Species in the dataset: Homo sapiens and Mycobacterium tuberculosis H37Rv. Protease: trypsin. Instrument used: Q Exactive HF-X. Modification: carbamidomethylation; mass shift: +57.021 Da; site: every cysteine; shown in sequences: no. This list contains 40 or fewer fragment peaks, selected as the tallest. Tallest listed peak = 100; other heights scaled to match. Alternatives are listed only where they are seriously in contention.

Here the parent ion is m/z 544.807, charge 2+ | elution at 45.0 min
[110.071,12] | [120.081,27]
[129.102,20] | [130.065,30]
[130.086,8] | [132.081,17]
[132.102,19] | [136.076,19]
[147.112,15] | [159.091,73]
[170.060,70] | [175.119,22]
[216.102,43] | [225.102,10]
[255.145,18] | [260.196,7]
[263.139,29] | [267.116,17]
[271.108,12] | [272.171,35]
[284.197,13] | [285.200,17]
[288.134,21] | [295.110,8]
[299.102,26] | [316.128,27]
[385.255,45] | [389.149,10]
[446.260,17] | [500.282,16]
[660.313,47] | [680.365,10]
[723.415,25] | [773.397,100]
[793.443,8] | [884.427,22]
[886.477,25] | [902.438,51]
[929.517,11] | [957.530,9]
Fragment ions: y1 +L = 132.102 | b7 = 723.415 | b8 +Y = 886.477 | b9 +A = 957.530 | y9-H2O^2 = 500.282 | a9 = 929.517 | Imm-Y = 136.076
Assignment: AGLLRPDYAL [0.45]
Observed mass: 1087.599 Da